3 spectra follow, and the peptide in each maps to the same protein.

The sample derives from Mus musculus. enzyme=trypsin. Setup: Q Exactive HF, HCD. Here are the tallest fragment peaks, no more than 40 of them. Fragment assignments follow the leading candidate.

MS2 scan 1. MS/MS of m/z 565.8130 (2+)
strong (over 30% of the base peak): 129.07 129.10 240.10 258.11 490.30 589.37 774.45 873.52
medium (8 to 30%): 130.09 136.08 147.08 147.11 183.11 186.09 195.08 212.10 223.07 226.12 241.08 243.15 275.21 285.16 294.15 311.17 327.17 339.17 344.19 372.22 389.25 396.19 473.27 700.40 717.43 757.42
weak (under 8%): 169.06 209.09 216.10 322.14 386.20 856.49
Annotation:
| m/z | ion |
|---|---|
| 147.11 | y1+ |
| 275.21 | y2+ |
| 389.25 | y3+ |
| 490.30 | y4+ |
| 589.37 | y5+ |
| 717.43 | y6+ |
| 774.45 | y7+ |
| 873.52 | y8+ |
| 258.11 | b2+ |
| 129.10 | y1-H2O+ |
| 130.09 | y1-NH3+ |
| 372.22 | y3-NH3+ |
| 473.27 | y4-NH3+ |
| 700.40 | y6-NH3+ |
| 757.42 | y7-NH3+ |
| 856.49 | y8-NH3+ |
| 240.10 | b2-H2O+ |
| 241.08 | b2-NH3+ |
| 339.17 | b3-H2O+ |
| 396.19 | b4-H2O+ |
| 186.09 | GQ internal |
| 216.10 | TN internal |
| 243.15 | NK internal |
| 285.16 | QVG internal |
| 344.19 | TNK internal |
| 386.20 | GQVT internal |
Shortlist:
* EQVGQVTNKK	high

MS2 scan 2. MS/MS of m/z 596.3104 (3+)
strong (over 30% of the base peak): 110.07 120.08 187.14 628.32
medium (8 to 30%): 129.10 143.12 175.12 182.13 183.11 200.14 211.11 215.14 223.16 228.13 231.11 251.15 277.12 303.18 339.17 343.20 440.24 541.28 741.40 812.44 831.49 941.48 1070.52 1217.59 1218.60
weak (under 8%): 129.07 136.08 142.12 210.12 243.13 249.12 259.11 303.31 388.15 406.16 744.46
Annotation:
| m/z | ion |
|---|---|
| 175.12 | y1+ |
| 303.18 | y2+ |
| 440.24 | y3+ |
| 541.28 | y4+ |
| 628.32 | y5+ |
| 741.40 | y6+ |
| 812.44 | y7+ |
| 941.48 | y8+ |
| 1070.52 | y9+ |
| 1217.59 | y10+ |
| 215.14 | b2+ |
| 343.20 | b3+ |
| 187.14 | a2+ |
| 200.14 | QV-CO internal |
| 228.13 | QV internal |
| 249.12 | FE-CO internal |
| 259.11 | FE-H2O internal |
| 277.12 | FE internal |
| 388.15 | FEE-H2O internal |
| 406.16 | FEE internal |
| 110.07 | imm H |
| 120.08 | imm F |
| 1218.60 | y10+ M+1 |
Shortlist:
* TLQVQFEEAISTHQR	high

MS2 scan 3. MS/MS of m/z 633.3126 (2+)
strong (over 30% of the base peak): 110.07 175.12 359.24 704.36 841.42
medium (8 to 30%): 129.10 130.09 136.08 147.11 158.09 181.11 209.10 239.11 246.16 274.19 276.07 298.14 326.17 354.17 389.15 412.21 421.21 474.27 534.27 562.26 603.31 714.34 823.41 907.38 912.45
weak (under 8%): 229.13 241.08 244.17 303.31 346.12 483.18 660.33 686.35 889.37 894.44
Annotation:
| m/z | ion |
|---|---|
| 175.12 | y1+ |
| 246.16 | y2+ |
| 359.24 | y3+ |
| 474.27 | y4+ |
| 603.31 | y5+ |
| 704.36 | y6+ |
| 841.42 | y7+ |
| 421.21 | y7++ |
| 912.45 | y8+ |
| 241.08 | b2+ |
| 354.17 | b3+ |
| 562.26 | b5+ |
| 907.38 | b8+ |
| 158.09 | y1-NH3+ |
| 229.13 | y2-NH3+ |
| 686.35 | y6-H2O+ |
| 823.41 | y7-H2O+ |
| 412.21 | y7-H2O++ |
| 894.44 | y8-H2O+ |
| 889.37 | b8-H2O+ |
| 326.17 | a3+ |
| 534.27 | a5+ |
| 181.11 | AH-CO internal |
| 209.10 | AH internal |
| 239.11 | HT internal |
| 346.12 | TED internal |
| 483.18 | HTED internal |
| 110.07 | imm H |
Shortlist:
* (-17.03)-QELAHTEDLAR	high

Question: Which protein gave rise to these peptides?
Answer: Ciliary rootlet coiled-coil protein 2 (Crocc2, F6XLV1).